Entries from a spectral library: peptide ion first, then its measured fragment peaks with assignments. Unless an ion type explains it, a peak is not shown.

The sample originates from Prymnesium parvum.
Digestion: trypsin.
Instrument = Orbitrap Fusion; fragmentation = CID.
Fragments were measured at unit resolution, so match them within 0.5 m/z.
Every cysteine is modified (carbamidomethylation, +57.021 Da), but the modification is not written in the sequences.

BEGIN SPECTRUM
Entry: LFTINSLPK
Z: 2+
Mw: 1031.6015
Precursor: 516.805
#mass|Int.|Ion
227.19|2|y2-NH3
233.19|15|a2
243.08|2|b2-H2O
244.24|8|y2
261.14|14|b2
357.35|2|y3
362.17|5|b3
475.20|3|b4
507.75|100|prec-H2O²⁺
558.37|5|y5
671.42|5|y6
772.49|49|y7
789.45|5|b7
790.38|2|b7 isotope
END SPECTRUM
How sure: 99%